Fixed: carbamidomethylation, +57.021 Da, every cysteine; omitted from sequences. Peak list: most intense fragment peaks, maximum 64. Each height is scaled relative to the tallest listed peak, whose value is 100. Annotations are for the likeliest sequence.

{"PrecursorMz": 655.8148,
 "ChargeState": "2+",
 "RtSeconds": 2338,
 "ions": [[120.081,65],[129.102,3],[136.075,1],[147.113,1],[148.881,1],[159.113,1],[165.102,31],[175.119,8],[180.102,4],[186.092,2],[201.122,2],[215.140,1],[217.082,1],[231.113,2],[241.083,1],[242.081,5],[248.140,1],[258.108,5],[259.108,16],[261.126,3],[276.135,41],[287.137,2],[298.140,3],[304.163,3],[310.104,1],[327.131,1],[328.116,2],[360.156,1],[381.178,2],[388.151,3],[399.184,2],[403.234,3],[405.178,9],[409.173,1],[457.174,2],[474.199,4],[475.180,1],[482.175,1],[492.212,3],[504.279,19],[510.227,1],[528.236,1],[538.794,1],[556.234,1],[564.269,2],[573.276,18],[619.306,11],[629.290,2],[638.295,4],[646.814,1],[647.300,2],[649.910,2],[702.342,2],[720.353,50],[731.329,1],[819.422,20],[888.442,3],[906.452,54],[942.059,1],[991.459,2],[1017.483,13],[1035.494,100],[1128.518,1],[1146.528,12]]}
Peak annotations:
y1 +R	175.119
y2 +E	304.163
y3 +V	403.234
y4 +T	504.279
y5 +D	619.306
y6 +T	720.353
y7 +V	819.422
y8 +S	906.452
y9 +E	1035.494
b2 +FQ	276.135
b3 +E	405.178
b4 +S	492.212
y2-NH3	287.137
y6-H2O	702.342
y8-H2O	888.442
y9-H2O	1017.483
y10-NH3	1146.528
b2-NH3	259.108
b3-NH3	388.151
b4-H2O	474.199
b4-NH3	475.180
a2	248.140
precursor-H2O^2	646.814
precursor-NH3^2	647.300
int VT	201.122
int ES	217.082
int QE	258.108
Imm-F	120.081
Interpretation: FQESVTDTVER (0.99)
Matched intensity: 80%
Protein: argininosuccinate lyase (KIW84_051596, A0A9D5AG87)
Residues: 83-93
Taxon: Pisum sativum
Order taken from the database: F1-Q2

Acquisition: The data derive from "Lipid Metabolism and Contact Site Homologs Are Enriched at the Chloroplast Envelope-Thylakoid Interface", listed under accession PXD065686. The biological material was derived from Lathyrus oleraceus. Proteins were subjected to digestion with trypsin. Measured on Orbitrap Eclipse.